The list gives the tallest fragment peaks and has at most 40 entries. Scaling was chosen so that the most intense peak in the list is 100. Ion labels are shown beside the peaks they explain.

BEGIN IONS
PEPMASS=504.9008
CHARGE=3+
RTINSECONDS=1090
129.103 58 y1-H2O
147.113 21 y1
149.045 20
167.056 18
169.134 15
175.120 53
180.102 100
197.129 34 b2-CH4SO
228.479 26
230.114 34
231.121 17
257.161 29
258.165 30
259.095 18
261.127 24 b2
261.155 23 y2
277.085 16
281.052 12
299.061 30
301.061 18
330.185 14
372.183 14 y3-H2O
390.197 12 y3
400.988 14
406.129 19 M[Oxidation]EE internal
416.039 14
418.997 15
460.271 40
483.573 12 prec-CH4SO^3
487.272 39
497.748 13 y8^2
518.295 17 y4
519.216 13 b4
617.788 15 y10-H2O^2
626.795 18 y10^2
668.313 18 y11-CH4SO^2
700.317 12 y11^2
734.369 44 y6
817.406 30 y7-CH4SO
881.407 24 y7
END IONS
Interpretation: LM[Oxidation]EEIM[Oxidation]SEKENK
ID confidence: secure
PTMs: oxidation on M2 and oxidation on M6; Chemical formula: C61H105N15O25S2; Calculated monoisotopic mass: 1511.6847 Da; Matched intensity: 42%; Bond coverage: 9 of 11; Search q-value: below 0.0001; Source protein: Probable ATP-dependent RNA helicase DDX5 (DDX5, P17844); Position in protein: 332-343

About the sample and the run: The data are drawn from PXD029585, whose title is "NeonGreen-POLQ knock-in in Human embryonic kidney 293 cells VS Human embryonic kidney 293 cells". In terms of species, the sample is from Homo sapiens. Pull-down of endogenously NeonGreen-tagged DNA polymerase theta (Polθ) from nuclear extracts of HEK-293T knock-in cells to identify its binding partners, compared with the same beads incubated in extracts of untagged parental HEK cells. The study addresses how Polθ repairs DNA double-strand breaks in mitosis and interacts with homologous recombination proteins; three independent experiments were analysed. Sample conditions: strain: HEK-293T; material: nuclear extract; extract: mNeonGreen-Trap immunoprecipitation. Peptides were generated by digestion with trypsin. Data were collected with HCD fragmentation on Orbitrap Exploris 480.